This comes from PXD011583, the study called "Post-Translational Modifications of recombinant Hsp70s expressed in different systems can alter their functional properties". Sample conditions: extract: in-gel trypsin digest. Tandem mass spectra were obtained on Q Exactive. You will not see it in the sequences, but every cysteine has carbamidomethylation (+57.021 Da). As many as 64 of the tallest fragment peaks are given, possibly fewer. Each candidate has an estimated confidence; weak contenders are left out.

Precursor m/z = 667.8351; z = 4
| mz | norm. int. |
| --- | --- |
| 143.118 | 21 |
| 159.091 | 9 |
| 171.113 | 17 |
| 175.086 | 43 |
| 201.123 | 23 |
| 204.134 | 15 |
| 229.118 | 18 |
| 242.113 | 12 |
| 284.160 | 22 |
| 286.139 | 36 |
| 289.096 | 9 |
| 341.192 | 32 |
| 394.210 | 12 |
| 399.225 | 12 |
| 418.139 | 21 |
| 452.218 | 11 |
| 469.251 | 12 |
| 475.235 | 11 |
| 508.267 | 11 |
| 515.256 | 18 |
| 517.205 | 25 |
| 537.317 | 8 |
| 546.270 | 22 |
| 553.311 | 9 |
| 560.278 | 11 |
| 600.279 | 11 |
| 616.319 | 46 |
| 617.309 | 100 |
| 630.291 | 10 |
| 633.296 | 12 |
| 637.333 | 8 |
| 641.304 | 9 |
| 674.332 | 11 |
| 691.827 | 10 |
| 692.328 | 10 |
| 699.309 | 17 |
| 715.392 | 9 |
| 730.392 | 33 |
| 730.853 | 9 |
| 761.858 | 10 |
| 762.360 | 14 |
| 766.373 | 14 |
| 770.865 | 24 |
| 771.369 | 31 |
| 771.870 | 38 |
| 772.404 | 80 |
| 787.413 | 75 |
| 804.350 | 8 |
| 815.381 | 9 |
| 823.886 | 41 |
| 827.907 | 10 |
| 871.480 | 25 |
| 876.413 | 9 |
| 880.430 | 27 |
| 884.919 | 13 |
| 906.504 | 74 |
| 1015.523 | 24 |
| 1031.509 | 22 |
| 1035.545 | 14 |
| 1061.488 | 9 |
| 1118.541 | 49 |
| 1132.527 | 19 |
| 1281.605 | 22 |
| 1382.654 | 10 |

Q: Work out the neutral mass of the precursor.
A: 2667.311 Da. Working: subtract the proton mass 1.00728 from the m/z, then multiply by 4.

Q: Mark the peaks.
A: y(2) +GK at 204.13; y(3) +H at 341.19; y(4) +Q at 469.25; y(5) +F at 616.32; y(6) +V at 715.39; y(7) +G at 772.40; y(8) +V at 871.48; y(9) +C at 1031.51; y(10) +S at 1118.54; y(11) +Y at 1281.61; y(11)^2 at 641.30; y(12) +T at 1382.65; y(12)^2 at 691.83; y(14)^2 +GT at 770.87; y(16)^2 +DL at 884.92; b(5) at 475.24; b(6) +A at 546.27; b(7) +A at 617.31; b(8) +I at 730.39; b(9) +G at 787.41; b(9)^2 at 394.21; b(11) +ID at 1015.52; b(11)^2 at 508.27; y(14)-H2O^2 at 761.86; y(16)-NH3^2 at 876.41; b(5)-H2O^2 at 229.12; b(7)-CH4SO at 553.31; b(7)-NH3 at 600.28; internal IG-CO at 143.12; internal IG at 171.11; internal GID at 286.14; internal IGID at 399.23; y(12)^2 M+1 at 692.33; y(14)-H2O^2 M+1 at 762.36; y(14)^2 M+1 at 771.37; y(14)^2 M+2 at 771.87

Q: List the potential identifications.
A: GM[Oxidation]AKAAAIGIDLGTTYSCVGVFQHGK
Assignment confidence: 99%
Other candidates: nothing close

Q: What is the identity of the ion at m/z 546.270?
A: The ion at m/z 546.270 is b(6), corresponding to the first 6 residues (GMAKAA), charge 1+.

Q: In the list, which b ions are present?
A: b5, b6, b7, b8, b9 and b11.

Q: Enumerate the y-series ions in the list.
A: y2, y3, y4, y5, y6, y7, y8, y9, y10, y11, y12, y14 and y16.

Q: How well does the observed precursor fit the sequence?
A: The mass error is -1.3 ppm, as the calculated m/z is 667.8360.